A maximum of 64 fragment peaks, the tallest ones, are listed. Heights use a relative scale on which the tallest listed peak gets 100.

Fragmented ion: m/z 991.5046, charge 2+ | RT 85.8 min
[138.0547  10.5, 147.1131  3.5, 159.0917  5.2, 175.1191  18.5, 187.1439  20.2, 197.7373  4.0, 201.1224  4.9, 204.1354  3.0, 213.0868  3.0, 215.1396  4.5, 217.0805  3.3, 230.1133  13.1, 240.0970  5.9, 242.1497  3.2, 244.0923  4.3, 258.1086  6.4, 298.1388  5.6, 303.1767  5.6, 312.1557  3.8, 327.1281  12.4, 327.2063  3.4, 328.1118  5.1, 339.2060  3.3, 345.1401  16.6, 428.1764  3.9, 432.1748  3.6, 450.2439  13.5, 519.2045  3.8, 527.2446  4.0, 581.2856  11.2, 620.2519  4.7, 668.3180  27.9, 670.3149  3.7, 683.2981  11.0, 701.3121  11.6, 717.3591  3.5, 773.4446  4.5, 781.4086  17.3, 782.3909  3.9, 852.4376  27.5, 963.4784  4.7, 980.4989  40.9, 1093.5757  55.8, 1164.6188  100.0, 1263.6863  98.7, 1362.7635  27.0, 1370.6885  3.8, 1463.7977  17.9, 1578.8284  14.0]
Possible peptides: {"SSTQDTVVALQALSMFGAR": "99%"}
PTMs: none
Formula: C84H140N24O29S
Bonds covered: 14 of 18
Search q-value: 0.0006
Precursor neutral mass: 1980.995 Da
Termini: one end was not made by the enzyme
Order taken from the database: S1-Q4, G17-A18
Peak labels: 175.1191 [y1] | 303.1767 [y3] | 450.2439 [y4] | 581.2856 [y5] | 668.3180 [y6] | 781.4086 [y7] | 852.4376 [y8] | 980.4989 [y9] | 1093.5757 [y10] | 1164.6188 [y11] | 1263.6863 [y12] | 1362.7635 [y13] | 1463.7977 [y14] | 1578.8284 [y15] | 519.2045 [b5] | 620.2519 [b6] | 963.4784 [y9-NH3] | 258.1086 [b3-H2O] | 701.3121 [b7-H2O] | 201.1224 [int. TV] | 217.0805 [int. DT] | 230.1133 [int. TQ] | 242.1497 [int. LQ] | 244.0923 [int. QD] | 327.1281 [int. TQD-H2O] | 345.1401 [int. TQD] | 432.1748 [int. STQD]

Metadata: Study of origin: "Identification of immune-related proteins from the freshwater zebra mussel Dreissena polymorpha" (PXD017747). Sample organism: Dreissena polymorpha. Digestion protease: trypsin. Spectra were acquired on Q Exactive HF.